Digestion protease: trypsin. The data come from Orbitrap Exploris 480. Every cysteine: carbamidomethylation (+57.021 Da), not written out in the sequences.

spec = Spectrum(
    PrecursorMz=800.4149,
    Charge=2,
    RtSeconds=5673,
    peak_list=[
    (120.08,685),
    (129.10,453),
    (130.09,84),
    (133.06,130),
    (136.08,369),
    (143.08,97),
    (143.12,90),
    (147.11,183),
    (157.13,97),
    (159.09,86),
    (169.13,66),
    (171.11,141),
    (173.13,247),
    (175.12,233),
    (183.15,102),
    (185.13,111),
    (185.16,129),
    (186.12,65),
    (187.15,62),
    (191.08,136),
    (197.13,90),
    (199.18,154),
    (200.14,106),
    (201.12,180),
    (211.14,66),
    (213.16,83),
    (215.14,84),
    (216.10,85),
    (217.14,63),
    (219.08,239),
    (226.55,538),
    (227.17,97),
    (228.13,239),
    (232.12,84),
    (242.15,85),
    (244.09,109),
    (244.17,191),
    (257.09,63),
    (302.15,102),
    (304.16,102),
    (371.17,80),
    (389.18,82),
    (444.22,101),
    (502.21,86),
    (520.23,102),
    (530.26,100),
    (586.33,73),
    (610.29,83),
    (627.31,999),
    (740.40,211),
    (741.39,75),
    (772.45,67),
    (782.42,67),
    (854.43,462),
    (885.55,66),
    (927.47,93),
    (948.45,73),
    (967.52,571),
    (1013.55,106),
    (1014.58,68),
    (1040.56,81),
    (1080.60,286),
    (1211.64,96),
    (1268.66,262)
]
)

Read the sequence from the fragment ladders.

The precursor at m/z 800.4149, charge 2+, has a neutral mass of 1598.815 Da.

y series, read from the C-terminus, beginning at water plus a proton (19.018):
y1 175.12: +156.10 = R
y2 304.16: +129.04 = E
y4 530.26: +226.10 = tentatively E + P, order unknown
y5 627.31: +97.05 = P
y6 740.40: +113.09 = L/I
y7 854.43: +114.03 = N
y8 967.52: +113.09 = L/I
y9 1080.60: +113.08 = L/I
y10 1211.64: +131.04 = M
y11 1268.66: +57.02 = G
Taking the last y ion from MH+ leaves 331.16 = a gap, not read here

b series, N-terminal end first, starting from the mass of a proton (1.007):
b2 219.08: +218.07 = tentatively A + M(+15.99), or M + S, order unknown
b4 389.18: +170.10 = tentatively A + V, or G + L/I, order unknown
b5 520.23: +131.05 = M

Across the two ladders, b 219.08 to the complement of y 1268.66: 113.09 = L/I

So far the sequence reads <218.07>LGMLLNLP<226.10>ER, with masses in place of the unread parts. Leu and Ile weigh the same, so both are written L.

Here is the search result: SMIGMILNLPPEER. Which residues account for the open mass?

218.07 = SM (calculated 218.073)
226.10 = PE (calculated 226.095)
Its calculated mass is 1598.816 Da, and the precursor gives 1598.815.

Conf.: 99%
Peaks accounted for:
175.12	y1
304.16	y2
530.26	y4
627.31	y5
740.40	y6
854.43	y7
967.52	y8
1080.60	y9
1211.64	y10
1268.66	y11
219.08	b2
389.18	b4
520.23	b5
610.29	y5-NH3
371.17	b4-H2O
502.21	b5-H2O
191.08	a2
302.15	int. MIG